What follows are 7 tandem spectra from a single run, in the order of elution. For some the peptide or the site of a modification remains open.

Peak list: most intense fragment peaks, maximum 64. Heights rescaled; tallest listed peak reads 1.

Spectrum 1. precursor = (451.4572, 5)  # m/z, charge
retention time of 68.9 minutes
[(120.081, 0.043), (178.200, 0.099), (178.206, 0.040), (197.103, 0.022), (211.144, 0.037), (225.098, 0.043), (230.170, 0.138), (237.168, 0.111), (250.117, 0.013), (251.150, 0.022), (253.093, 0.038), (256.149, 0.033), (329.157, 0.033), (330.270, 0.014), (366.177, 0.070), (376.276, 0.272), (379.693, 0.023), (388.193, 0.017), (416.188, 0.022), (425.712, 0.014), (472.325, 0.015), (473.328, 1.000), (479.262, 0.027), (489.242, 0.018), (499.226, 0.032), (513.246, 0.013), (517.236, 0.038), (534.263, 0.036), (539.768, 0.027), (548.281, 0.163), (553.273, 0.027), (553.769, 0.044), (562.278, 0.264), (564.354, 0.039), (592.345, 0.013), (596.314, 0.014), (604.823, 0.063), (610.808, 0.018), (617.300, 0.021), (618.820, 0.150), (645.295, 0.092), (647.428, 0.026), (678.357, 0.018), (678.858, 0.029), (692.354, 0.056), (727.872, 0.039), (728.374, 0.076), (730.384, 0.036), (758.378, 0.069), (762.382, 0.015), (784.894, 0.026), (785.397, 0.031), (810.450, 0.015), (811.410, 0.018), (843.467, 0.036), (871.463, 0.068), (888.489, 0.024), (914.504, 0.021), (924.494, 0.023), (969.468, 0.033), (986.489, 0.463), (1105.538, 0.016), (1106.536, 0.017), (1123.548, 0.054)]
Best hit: GRDSTQLLDHLFANVIPK[TMT6plex]
Match confidence: very high, 99%
Could also be: nothing close
Ion assignments: {"y1": 376.28, "y2": 473.33, "y2++": 237.17, "b3": 329.16, "b4": 416.19, "b5": 517.24, "b6": 645.30, "b7": 758.38, "b7++": 379.69, "b8": 871.46, "b9": 986.49, "b10": 1123.55, "b10++": 562.28, "b11++": 618.82, "b12++": 692.35, "b13++": 727.87, "b14++": 784.89, "b2-NH3": 197.10, "b5-H2O": 499.23, "b5-H2O++": 250.12, "b9-NH3": 969.47, "b10-H2O": 1105.54, "b10-H2O++": 553.27, "b10-NH3++": 553.77, "a4": 388.19, "a5": 489.24, "a6": 617.30, "a7": 730.38, "a8": 843.47, "internal IP": 211.14, "internal DH-CO": 225.10, "internal HL": 251.15, "internal DH": 253.09, "internal LDH": 366.18, "internal LLDH": 479.26, "internal DHLF": 513.25, "imm(F)": 120.08, "cleaved tag": 230.17, "b14++ isotope": 785.40, "b10-H2O isotope": 1106.54}

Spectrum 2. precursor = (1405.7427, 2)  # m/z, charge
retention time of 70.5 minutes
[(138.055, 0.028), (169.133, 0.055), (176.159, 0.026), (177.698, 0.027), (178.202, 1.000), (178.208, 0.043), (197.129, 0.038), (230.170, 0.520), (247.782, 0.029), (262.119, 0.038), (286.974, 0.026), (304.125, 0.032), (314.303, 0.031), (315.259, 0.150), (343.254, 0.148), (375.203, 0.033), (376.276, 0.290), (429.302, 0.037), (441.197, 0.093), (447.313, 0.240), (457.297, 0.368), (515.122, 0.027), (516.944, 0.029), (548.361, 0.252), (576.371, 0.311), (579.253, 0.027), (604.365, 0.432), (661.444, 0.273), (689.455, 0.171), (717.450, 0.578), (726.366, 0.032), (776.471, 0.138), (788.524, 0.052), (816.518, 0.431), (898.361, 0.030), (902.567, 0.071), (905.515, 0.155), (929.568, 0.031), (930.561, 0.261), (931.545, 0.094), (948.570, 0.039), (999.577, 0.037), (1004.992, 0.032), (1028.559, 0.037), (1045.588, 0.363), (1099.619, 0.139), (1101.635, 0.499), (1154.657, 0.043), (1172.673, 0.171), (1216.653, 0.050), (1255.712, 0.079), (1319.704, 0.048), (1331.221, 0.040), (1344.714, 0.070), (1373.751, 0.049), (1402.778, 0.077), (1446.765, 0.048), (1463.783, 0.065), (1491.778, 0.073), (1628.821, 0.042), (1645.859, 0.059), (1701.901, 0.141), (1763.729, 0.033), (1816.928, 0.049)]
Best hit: [TMT6plex]-INFLVNN[Deamidated]GGGQFM[Oxidation]APVEDITAK[TMT6plex]
Match confidence: high, 95%
Could also be: nothing close
Ion assignments: {"y1": 376.28, "y2": 447.31, "y3": 548.36, "y4": 661.44, "y5": 776.47, "y6": 905.52, "y8": 1101.64, "y9": 1172.67, "y10": 1319.70, "b1": 343.25, "b2": 457.30, "b3": 604.37, "b4": 717.45, "b5": 816.52, "b6": 930.56, "b7": 1045.59, "b10": 1216.65, "b11": 1344.71, "b12": 1491.78, "y9-H2O": 1154.66, "y10-CH4SO": 1255.71, "y11-CH4SO": 1402.78, "y15-CH4SO": 1701.90, "y16-CH4SO": 1816.93, "b7-NH3": 1028.56, "b14-CH4SO": 1645.86, "a1": 315.26, "a2": 429.30, "a3": 576.37, "a4": 689.46, "a5": 788.52, "a6": 902.57, "a12": 1463.78, "prec-CH4SO++": 1373.75, "internal PV-CO": 169.13, "internal PV": 197.13, "internal NF": 262.12, "internal NFL": 375.20, "internal PVED": 441.20, "cleaved tag": 230.17}

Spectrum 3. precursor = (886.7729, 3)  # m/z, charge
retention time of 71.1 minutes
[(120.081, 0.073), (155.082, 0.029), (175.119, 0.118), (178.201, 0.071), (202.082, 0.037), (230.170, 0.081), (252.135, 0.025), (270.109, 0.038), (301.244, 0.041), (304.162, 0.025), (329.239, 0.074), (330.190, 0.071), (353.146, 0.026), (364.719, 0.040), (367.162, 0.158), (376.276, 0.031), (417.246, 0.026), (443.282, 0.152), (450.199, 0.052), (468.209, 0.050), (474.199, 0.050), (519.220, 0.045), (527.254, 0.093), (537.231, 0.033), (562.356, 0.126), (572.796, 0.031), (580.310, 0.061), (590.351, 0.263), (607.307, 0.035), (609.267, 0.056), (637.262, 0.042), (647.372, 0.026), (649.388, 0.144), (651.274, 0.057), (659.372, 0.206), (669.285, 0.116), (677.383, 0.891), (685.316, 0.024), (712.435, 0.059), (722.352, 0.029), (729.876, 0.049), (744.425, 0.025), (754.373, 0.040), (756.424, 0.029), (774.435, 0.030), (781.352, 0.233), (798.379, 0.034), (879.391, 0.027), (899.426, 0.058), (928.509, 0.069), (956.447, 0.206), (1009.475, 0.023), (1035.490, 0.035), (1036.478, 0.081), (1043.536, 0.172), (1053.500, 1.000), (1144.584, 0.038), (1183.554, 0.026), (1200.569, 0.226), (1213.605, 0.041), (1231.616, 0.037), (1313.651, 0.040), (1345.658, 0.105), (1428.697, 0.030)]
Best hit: [TMT6plex]-VNFSPPGDTSNLFPGTW[Dioxidation]YLER
Match confidence: high, 90%
Could also be: nothing close
Ion assignments: {"y1": 175.12, "y2": 304.16, "y3": 417.25, "y4": 580.31, "y5": 798.38, "y6": 899.43, "y7": 956.45, "y8": 1053.50, "y8++": 527.25, "y9": 1200.57, "y10": 1313.65, "b1": 329.24, "b2": 443.28, "b3": 590.35, "b4": 677.38, "b5": 774.44, "b7": 928.51, "b8": 1043.54, "b9": 1144.58, "b10": 1231.62, "b11": 1345.66, "y5-NH3": 781.35, "y8-H2O": 1035.49, "y8-NH3": 1036.48, "b4-H2O": 659.37, "b5-H2O": 756.42, "b10-H2O": 1213.61, "a1": 301.24, "a3": 562.36, "a4": 649.39, "internal PG": 155.08, "internal SN": 202.08, "internal PPG": 252.14, "internal PGD": 270.11, "internal PPGD": 367.16, "internal PPGDT": 468.21, "internal PGTW[Dioxidation]": 474.20, "internal PGTW[Dioxidation]Y": 637.26, "imm(F)": 120.08, "cleaved tag": 230.17}

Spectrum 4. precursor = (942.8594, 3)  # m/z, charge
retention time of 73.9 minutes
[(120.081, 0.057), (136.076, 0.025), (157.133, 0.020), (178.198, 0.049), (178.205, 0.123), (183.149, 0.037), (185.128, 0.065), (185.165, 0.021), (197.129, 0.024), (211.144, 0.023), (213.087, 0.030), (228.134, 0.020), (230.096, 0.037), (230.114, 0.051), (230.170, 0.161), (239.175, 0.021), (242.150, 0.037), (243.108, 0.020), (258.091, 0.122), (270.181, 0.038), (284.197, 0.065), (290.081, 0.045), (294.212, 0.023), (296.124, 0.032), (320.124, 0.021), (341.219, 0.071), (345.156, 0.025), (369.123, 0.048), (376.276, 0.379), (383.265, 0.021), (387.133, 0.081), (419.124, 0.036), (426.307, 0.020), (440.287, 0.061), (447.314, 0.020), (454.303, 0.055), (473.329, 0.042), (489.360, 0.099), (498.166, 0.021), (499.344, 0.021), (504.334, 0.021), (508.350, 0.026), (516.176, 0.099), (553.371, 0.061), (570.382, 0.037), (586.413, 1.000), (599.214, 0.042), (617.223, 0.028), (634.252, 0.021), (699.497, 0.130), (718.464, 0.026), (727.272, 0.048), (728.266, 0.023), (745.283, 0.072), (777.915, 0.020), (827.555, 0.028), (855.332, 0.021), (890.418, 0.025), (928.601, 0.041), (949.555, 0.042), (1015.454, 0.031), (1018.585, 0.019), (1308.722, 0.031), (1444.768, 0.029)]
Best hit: LAVIGVLQNFTVQPC[Carbamidomethyl]EETQIPLK[TMT6plex]
Match confidence: high, 90%
Could also be: nothing close
Ion assignments: {"y1": 376.28, "y2": 489.36, "y3": 586.41, "y4": 699.50, "y5": 827.56, "y6": 928.60, "b2": 185.13, "b3": 284.20, "b5": 454.30, "b6": 553.37, "a2": 157.13, "a5": 426.31, "internal IP-CO": 183.15, "internal IP": 211.14, "internal VQ": 228.13, "internal PC[Carbamidomethyl]-CO": 230.10, "internal TQ": 230.11, "internal LQ": 242.15, "internal QN": 243.11, "internal PC[Carbamidomethyl]": 258.09, "internal VIG": 270.18, "internal C[Carbamidomethyl]E": 290.08, "internal VLQ": 341.22, "internal PC[Carbamidomethyl]E-H2O": 369.12, "internal IGVL": 383.27, "internal PC[Carbamidomethyl]E": 387.13, "internal C[Carbamidomethyl]EE": 419.12, "internal PC[Carbamidomethyl]EE": 516.18, "internal PC[Carbamidomethyl]EET": 617.22, "internal PC[Carbamidomethyl]EETQ": 745.28, "imm(F)": 120.08, "cleaved tag": 230.17}

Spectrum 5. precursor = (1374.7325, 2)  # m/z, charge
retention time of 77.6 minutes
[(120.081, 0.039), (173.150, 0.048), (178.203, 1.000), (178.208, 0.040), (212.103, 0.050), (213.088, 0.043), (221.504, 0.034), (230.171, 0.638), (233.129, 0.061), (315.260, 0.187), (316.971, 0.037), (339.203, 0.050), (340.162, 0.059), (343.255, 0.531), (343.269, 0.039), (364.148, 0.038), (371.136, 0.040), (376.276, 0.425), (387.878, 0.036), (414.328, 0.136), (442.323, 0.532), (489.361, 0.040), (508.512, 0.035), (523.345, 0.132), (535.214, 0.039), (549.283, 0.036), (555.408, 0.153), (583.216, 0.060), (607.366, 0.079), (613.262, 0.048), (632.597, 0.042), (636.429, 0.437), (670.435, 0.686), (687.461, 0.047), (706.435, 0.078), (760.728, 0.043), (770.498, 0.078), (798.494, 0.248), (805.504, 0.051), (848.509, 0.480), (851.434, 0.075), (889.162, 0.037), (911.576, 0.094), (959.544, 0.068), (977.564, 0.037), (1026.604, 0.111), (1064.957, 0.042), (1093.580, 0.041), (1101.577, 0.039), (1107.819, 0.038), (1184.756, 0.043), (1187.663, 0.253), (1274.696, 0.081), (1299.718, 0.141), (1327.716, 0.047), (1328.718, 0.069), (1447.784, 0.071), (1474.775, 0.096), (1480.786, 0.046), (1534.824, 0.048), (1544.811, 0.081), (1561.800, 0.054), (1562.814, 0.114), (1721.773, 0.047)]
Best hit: [TMT6plex]-LVIDQIDN[Ammonia-loss]GFFSPNQPDLFK[TMT6plex]
Match confidence: moderate, 70%
Could also be: nothing close
Ion assignments: {"y1": 376.28, "y2": 523.35, "y3": 636.43, "y5": 848.51, "y8": 1187.66, "y9": 1274.70, "b1": 343.26, "b2": 442.32, "b3": 555.41, "b4": 670.44, "b5": 798.49, "b6": 911.58, "b7": 1026.60, "b10": 1327.72, "b11": 1474.78, "b12": 1561.80, "y6-NH3": 959.54, "a1": 315.26, "a2": 414.33, "a5": 770.50, "a10": 1299.72, "internal PN": 212.10, "internal PD": 213.09, "internal PNQ": 340.16, "imm(F)": 120.08, "cleaved tag": 230.17, "b10 isotope": 1328.72}

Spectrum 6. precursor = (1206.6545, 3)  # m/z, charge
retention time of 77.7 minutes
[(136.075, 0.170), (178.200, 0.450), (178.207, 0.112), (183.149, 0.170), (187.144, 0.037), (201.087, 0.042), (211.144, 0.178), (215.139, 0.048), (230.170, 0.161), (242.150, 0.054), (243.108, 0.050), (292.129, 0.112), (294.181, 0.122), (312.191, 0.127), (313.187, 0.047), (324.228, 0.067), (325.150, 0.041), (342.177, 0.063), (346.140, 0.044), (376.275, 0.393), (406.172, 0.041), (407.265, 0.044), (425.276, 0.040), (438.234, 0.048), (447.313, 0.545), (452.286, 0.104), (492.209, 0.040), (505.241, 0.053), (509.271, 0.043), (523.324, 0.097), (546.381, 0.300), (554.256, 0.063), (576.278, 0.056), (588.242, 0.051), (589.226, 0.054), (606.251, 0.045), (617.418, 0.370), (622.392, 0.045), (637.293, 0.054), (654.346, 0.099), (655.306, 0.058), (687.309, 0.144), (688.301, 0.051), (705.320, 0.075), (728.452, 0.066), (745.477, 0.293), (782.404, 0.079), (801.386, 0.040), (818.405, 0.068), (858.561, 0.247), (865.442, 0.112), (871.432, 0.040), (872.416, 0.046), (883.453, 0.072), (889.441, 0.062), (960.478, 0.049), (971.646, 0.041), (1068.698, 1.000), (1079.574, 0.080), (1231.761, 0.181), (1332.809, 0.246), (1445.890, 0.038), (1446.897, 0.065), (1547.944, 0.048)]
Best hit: EAYQNVLAAGC[Carbamidomethyl]IPLTLGGDQTITYPILQAVAK[TMT6plex]
Match confidence: very high, 99%
Could also be: nothing close
Ion assignments: {"y1": 376.28, "y2": 447.31, "y3": 546.38, "y4": 617.42, "y5": 745.48, "y6": 858.56, "y7": 971.65, "y8": 1068.70, "y9": 1231.76, "y10": 1332.81, "y11": 1445.89, "b2": 201.09, "b4": 492.21, "b5": 606.25, "b6": 705.32, "b7": 818.41, "b8": 889.44, "b9": 960.48, "y5-NH3": 728.45, "b3-H2O": 346.14, "b5-H2O": 588.24, "b5-NH3": 589.23, "b6-H2O": 687.31, "b6-NH3": 688.30, "b8-H2O": 871.43, "b8-NH3": 872.42, "internal IP-CO": 183.15, "internal LT-CO": 187.14, "internal IP": 211.14, "internal LT": 215.14, "internal LQ": 242.15, "internal QN": 243.11, "internal YQ": 292.13, "internal PLT-H2O": 294.18, "internal PLT": 312.19, "internal LQA": 313.19, "internal IPL": 324.23, "internal QNV": 342.18, "internal YQN": 406.17, "internal IPLT": 425.28, "internal PILQ": 452.29, "internal YQNV": 505.24, "internal PILQA": 523.32, "internal PILQAV": 622.39, "imm(Y)": 136.08, "cleaved tag": 230.17, "y11 isotope": 1446.90}

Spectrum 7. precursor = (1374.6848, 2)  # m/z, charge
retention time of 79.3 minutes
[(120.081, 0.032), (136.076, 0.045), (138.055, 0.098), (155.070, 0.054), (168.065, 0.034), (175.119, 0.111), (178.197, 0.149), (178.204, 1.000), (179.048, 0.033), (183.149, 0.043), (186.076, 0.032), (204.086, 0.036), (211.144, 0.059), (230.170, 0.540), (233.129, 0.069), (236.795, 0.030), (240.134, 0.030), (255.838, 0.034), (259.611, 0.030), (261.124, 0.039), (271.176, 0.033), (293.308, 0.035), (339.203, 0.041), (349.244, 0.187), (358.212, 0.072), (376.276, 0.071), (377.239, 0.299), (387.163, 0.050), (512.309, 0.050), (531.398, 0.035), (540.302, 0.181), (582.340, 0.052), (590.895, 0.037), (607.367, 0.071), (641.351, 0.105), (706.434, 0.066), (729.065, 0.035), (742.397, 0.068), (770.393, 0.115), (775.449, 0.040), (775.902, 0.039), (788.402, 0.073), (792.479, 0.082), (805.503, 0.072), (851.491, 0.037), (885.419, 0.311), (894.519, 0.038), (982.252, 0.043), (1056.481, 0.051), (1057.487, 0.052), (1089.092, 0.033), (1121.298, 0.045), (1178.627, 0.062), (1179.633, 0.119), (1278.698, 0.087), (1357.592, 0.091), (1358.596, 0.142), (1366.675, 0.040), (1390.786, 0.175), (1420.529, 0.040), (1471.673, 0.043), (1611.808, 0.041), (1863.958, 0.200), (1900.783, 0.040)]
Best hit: [TMT6plex]-FYTEDGN[Deamidated]WDLVGNNTPIFFIR
Match confidence: low, 45%
Could also be: [TMT6plex]-FYTEDGNWDLVGNNTPIFFIR at M+1 (very low, 35%)
Ion assignments for the leading candidate: {"y1": 175.12, "y4": 582.34, "y6": 792.48, "y10": 1178.63, "y12": 1390.79, "b1": 377.24, "b2": 540.30, "b3": 641.35, "b4": 770.39, "b5": 885.42, "y2-NH3": 271.18, "y6-NH3": 775.45, "a1": 349.24, "a2": 512.31, "a4": 742.40, "internal PIF": 358.21, "internal GNNT": 387.16, "imm(F)": 120.08, "imm(Y)": 136.08, "cleaved tag": 230.17}

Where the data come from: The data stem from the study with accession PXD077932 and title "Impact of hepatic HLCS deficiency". The sample was taken from Mus musculus. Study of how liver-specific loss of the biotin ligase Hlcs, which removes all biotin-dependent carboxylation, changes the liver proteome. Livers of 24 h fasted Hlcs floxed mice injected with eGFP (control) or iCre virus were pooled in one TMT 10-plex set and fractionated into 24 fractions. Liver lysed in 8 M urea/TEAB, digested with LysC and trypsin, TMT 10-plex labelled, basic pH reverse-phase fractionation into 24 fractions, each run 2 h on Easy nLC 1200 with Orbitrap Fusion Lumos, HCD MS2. Sample details: run type: fraction series; material: liver; genotype: Hlcs floxed; time: 24 h fasted; tmt mix: eGFP-injected control and iCre-injected Hlcs liver knockout; fraction: 10. Enzymatic digestion was performed using trypsin. Spectra were acquired by HCD fragmentation; the instrument was Orbitrap Fusion Lumos.